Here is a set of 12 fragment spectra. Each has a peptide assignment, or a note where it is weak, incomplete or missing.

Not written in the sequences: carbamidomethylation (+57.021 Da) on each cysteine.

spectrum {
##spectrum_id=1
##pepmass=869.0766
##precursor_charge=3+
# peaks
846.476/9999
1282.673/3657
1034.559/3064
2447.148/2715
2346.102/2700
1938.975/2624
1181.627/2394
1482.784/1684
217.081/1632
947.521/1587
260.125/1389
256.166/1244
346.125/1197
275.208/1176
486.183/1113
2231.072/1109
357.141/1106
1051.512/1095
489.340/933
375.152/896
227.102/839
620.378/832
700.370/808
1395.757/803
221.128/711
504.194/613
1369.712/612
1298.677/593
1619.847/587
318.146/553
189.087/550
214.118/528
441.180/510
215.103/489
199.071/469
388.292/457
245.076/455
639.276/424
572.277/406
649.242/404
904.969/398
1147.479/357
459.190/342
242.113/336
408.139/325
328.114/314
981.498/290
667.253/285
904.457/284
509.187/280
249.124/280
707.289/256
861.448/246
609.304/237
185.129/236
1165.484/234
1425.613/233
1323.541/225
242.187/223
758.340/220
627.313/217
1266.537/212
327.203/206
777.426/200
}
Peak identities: 275.208: y2 +KK, 388.292: y3 +L, 489.340: y4 +T, 620.378: y5 +M, 846.476: y7 +PE, 947.521: y8 +T, 1034.559: y9 +S, 1181.627: y10 +F, 1282.673: y11 +T, 1395.757: y12 +L, 1482.784: y13 +S, 1619.847: y14 +H, 1938.975: y17 +MST, 1051.512: y18²⁺ +Y, 2231.072: y19 +E, 2346.102: y20 +D, 2447.148: y21 +T, 260.125: b3 +SAT, 375.152: b4 +D, 504.194: b5 +E, 667.253: b6 +Y, 1323.541: b12, 242.113: b3-H2O, 357.141: b4-H2O, 486.183: b5-H2O, 649.242: b6-H2O, 189.087: internal-ST, 199.071: internal-TD-H2O, 217.081: internal-TD, 221.128: internal-TF-CO, 227.102: internal-PE, 242.187: internal-LK, 245.076: internal-DE, 249.124: internal-TF, 328.114: internal-TDE-H2O, 346.125: internal-TDE, 408.139: internal-DEY, 459.190: internal-TPEM, 509.187: internal-TDEY, 572.277: internal-PEMTL, 700.370: internal-PEMTLK
Best candidate: SATDEYMSTHSLTFSTPEMTLKK, probability 99%
Molecular formula: C112H177N27O40S2
Neutral mass: 2604.208 Da
Residues the ladder does not order: S1-A2, M7-T9, P17-E18

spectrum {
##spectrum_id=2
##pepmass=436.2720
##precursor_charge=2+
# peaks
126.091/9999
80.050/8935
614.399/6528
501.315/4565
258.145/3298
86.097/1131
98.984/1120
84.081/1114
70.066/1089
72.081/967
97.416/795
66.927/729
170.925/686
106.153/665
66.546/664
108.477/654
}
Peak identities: 614.399: y6, 258.145: b2 +KE, 84.081: immonium K-NH3, 86.097: immonium L/I
Best candidate: KEALAALR, probability 60%
Neutral mass: 870.529 Da

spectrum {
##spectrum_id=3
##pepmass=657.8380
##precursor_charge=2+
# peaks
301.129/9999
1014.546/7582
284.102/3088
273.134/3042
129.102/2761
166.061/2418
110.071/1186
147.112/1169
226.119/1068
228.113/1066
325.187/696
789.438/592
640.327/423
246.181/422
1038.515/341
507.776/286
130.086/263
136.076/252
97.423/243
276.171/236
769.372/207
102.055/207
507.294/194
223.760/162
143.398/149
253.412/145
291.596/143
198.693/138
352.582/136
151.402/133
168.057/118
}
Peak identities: 147.112: y1 +K, 246.181: y2 +V, 789.438: y7, 1014.546: y9 +PQ, 507.776: y9²⁺, 301.129: b2 +YH, 129.102: y1-H2O, 130.086: y1-NH3, 273.134: a2, 226.119: internal-PQ, 325.187: internal-PQV, 640.327: internal-PQVTVD, 102.055: immonium E, 110.071: immonium H, 136.076: immonium Y
Best candidate: YHPQVTVDEVK, probability 90%
Molecular formula: C59H91N15O19
Neutral mass: 1313.661 Da
Residues the ladder does not order: Y1-H2, P3-Q4, V5-E9

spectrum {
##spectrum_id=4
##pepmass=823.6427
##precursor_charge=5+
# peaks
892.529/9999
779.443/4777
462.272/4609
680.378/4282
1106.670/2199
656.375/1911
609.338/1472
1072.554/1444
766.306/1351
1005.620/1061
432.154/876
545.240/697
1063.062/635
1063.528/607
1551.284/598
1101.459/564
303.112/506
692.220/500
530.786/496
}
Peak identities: 462.272: y4, 609.338: y5 +F, 680.378: y6 +A, 779.443: y7 +V, 892.529: y8 +I, 1005.620: y9 +I, 1106.670: y10 +T, 1063.062: b19-H2O²⁺, 1063.528: b19-NH3²⁺
Best candidate: ESVYIRPLTFVGMHGIDLNVTKDSPTHTIIVAFPFAK, probability 60%
Neutral mass: 4113.177 Da

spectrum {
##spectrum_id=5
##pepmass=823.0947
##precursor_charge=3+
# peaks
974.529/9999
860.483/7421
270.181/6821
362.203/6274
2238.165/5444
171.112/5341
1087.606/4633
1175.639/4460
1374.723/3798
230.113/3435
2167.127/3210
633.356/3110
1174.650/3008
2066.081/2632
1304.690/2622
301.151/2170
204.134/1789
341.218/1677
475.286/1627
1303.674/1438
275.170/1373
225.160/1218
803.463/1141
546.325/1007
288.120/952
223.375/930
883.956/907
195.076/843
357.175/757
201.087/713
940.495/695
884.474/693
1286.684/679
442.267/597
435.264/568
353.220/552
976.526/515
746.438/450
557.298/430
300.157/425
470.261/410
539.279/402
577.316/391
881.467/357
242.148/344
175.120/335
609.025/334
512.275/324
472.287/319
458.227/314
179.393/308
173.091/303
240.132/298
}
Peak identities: 175.120: y1 +R, 2066.081: y19, 2167.127: y20 +T, 2238.165: y21 +A, 230.113: b2 +TQ, 301.151: b3 +A
Best candidate: TQATGELMHAELLANRISELGGR, probability 90%
Molecular formula: C103H175N33O35S
Neutral mass: 2466.262 Da
Residues the ladder does not order: T1-Q2, G5-G22

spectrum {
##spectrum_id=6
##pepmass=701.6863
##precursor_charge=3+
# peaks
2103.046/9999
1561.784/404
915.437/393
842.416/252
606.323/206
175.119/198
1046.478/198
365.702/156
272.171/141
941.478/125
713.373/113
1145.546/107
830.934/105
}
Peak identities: 175.119: y1 +R, 272.171: y2 +P, 365.702: y6²⁺, 1561.784: y13, 830.934: y14²⁺ +V, 606.323: y15³⁺ +R, 915.437: b8, 1046.478: b9 +M, 1145.546: b10 +V, 713.373: y6-NH3, 842.416: y7-NH3, 941.478: y8-NH3, 2103.046: precursor
Best candidate: GNDRVMLEMVVESTRNPR, probability 90%
Molecular formula: C85H147N29O29S2
Neutral mass: 2102.037 Da
Residues the ladder does not order: G1-D3, M6-E8, V11-E12, S13-N16

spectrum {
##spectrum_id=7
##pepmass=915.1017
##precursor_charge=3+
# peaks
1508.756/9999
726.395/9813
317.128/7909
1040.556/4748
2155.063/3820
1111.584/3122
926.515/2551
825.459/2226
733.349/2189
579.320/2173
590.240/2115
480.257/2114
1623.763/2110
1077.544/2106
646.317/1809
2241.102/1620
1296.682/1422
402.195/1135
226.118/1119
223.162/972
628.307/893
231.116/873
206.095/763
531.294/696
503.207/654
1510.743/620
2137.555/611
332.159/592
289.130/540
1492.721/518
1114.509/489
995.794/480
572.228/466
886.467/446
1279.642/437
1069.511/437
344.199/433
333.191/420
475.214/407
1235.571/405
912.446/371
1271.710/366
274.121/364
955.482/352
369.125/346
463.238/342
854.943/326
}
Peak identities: 333.191: y3 +SAR, 480.257: y4 +F, 579.320: y5 +V, 726.395: y6 +F, 825.459: y7 +V, 926.515: y8 +T, 1040.556: y9 +N, 1111.584: y10 +A, 1296.682: y12 +GQ, 1508.756: y14 +PD, 1623.763: y15 +D, 955.482: y18²⁺ +SAK, 1077.544: y20²⁺ +PF, 2241.102: y21 +S, 317.128: b3 +MGQ, 503.207: b4 +W, 590.240: b5 +S, 1235.571: b11, 463.238: y4-NH3, 1279.642: y12-NH3, 572.228: b5-H2O, 289.130: a3, 475.214: a4, 274.121: internal-WS, 332.159: internal-SPF, 531.294: internal-PFSAK, 646.317: internal-PFSAKD
Best candidate: MGQWSPFSAKDPDGQANTVFVFSAR, probability 99%
Molecular formula: C123H179N33O37S
Neutral mass: 2742.283 Da
Residues the ladder does not order: M1-Q3, P6-F7, S8-K10, P12-D13, G14-Q15, S23-R25

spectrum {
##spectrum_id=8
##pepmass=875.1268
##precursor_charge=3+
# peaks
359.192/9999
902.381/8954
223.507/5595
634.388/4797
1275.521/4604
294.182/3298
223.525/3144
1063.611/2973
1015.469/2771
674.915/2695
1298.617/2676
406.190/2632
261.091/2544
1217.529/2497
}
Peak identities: 359.192: y3 +PDK, 674.915: y13²⁺, 902.381: b8, 1015.469: b9 +I, 1275.521: b11 +ME, 261.091: internal-ME
Best candidate: NRDDAACVIMEPVLANIGLVLPDK, probability 60%
Neutral mass: 2622.359 Da

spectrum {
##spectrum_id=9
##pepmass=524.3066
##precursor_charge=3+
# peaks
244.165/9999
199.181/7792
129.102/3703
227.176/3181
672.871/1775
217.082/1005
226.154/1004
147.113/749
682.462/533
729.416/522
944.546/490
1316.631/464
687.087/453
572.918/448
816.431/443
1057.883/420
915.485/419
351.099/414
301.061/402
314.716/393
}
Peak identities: 147.113: y1 +K, 244.165: y2 +P, 816.431: y8, 944.546: y9 +K, 672.871: y13²⁺, 729.416: y14²⁺ +L, 227.176: b2 +IL, 129.102: y1-H2O, 226.154: y2-H2O, 199.181: a2, 217.082: internal-SE
Best candidate: ILSELAKDASISVPK, probability 90%
Molecular formula: C70H123N17O23
Neutral mass: 1569.898 Da
Residues the ladder does not order: S3-A6, D8-V13

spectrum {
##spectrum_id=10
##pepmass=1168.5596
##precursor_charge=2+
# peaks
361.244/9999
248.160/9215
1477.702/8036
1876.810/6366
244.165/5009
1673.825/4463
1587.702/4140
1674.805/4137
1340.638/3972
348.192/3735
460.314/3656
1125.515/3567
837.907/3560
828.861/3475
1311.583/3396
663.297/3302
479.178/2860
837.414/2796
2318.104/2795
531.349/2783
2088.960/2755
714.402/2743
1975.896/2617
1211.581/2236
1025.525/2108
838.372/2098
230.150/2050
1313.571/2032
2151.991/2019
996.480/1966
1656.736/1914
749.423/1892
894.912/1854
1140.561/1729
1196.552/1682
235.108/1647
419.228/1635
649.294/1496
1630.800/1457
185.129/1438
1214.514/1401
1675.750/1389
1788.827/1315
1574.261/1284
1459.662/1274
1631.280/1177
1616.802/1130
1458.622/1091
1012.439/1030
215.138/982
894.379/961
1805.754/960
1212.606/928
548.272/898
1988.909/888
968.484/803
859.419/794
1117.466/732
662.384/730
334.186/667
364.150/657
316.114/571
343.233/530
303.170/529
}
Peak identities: 248.160: y2 +TK, 361.244: y3 +L, 460.314: y4 +V, 531.349: y5 +A, 662.384: y6 +M, 749.423: y7 +S, 1025.525: y9 +FE, 1140.561: y10 +D, 1340.638: y12 +EA, 1477.702: y13 +H, 1673.825: y15 +PV, 837.414: y15²⁺, 1788.827: y16 +D, 1988.909: y18 +AE, 2151.991: y19 +Y, 185.129: b2 +LA, 348.192: b3 +Y, 419.228: b4 +A, 548.272: b5 +E, 663.297: b6 +D, 859.419: b8 +PV, 996.480: b9 +H, 1125.515: b10 +E, 1196.552: b11 +A, 1311.583: b12 +D, 1587.702: b14 +FE, 1805.754: b16 +SM, 1876.810: b17 +A, 2088.960: b19 +VL, 230.150: y2-H2O, 343.233: y3-H2O, 828.861: b15-H2O²⁺, 894.379: b16-H2O²⁺, 968.484: a9, 215.138: internal-LT, 235.108: internal-AY, 316.114: internal-AED, 334.186: internal-PVH, 364.150: internal-YAE, 479.178: internal-YAED, 649.294: internal-PVHEAD
Best candidate: LAYAEDPVHEADFESMAVLTK, probability 99%
Molecular formula: C104H158N24O35S
Neutral mass: 2335.105 Da
Residues the ladder does not order: L1-A2, P7-V8, F13-E14, T20-K21

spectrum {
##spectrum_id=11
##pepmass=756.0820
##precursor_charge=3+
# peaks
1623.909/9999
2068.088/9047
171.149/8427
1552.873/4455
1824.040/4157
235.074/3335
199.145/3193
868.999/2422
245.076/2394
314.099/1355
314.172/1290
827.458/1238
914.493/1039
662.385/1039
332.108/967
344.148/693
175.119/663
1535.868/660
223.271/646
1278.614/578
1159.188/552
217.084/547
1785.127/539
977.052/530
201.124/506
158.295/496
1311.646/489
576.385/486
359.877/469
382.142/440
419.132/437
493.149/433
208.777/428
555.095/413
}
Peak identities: 175.119: y1 +R, 662.385: y11²⁺, 1552.873: y13 +QT, 1623.909: y14 +A, 868.999: y15²⁺ +L, 1824.040: y16 +S, 2068.088: y18 +DE, 199.145: b2 +VV, 314.172: b3 +D, 171.149: a2, 201.124: internal-SL, 217.084: internal-ES, 245.076: internal-DE, 314.099: internal-DES-H2O, 332.108: internal-DES, 344.148: internal-VDE
Best candidate: VVDESLAQTPSVQHVVVFRR, probability 90%
Molecular formula: C100H164N30O30
Neutral mass: 2265.224 Da
Residues the ladder does not order: Q8-T9, P10-R19

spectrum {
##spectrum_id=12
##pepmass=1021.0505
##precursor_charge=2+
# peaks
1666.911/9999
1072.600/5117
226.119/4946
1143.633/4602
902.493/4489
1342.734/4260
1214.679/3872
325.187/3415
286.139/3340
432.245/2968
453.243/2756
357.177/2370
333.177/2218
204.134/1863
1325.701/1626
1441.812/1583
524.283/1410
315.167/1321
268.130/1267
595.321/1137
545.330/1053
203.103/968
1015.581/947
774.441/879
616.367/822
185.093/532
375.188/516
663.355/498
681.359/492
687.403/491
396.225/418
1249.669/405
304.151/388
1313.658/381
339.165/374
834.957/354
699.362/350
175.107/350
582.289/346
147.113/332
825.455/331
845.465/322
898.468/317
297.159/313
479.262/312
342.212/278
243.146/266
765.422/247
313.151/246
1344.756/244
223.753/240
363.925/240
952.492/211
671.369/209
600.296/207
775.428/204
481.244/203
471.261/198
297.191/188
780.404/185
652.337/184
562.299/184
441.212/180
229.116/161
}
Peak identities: 147.113: y1 +K, 204.134: y2 +G, 333.177: y3 +E, 432.245: y4 +V, 545.330: y5 +I, 616.367: y6 +A, 687.403: y7 +A, 774.441: y8 +S, 902.493: y10 +GA, 1015.581: y11 +L, 1072.600: y12 +G, 1143.633: y13 +A, 1214.679: y14 +A, 1342.734: y15 +Q, 1441.812: y16 +V, 1666.911: y18 +PQ, 203.103: b2 +TT, 304.151: b3 +T, 375.188: b4 +A, 600.296: b6 +PQ, 699.362: b7 +V, 898.468: b9 +QA, 315.167: y3-H2O, 1325.701: y15-NH3, 663.355: y15-NH3²⁺, 185.093: b2-H2O, 286.139: b3-H2O, 357.177: b4-H2O, 582.289: b6-H2O, 681.359: b7-H2O, 175.107: a2, 671.369: a7, 226.119: internal-PQ, 229.116: internal-VE, 325.187: internal-PQV, 396.225: internal-APQV, 453.243: internal-PQVQ, 524.283: internal-PQVQA, 595.321: internal-PQVQAA
Best candidate: TTTAPQVQAAGLGASAAIVEGK, probability 99%
Molecular formula: C87H149N25O31
Neutral mass: 2040.086 Da
Residues the ladder does not order: P5-Q6, G13-A14

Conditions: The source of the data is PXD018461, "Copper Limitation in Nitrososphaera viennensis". The sample material stems from Nitrososphaera viennensis EN76. Proteolytic enzyme: trypsin. Tandem mass spectra were obtained on Q Exactive Plus. Note that fragments of known charge are reported as if singly charged.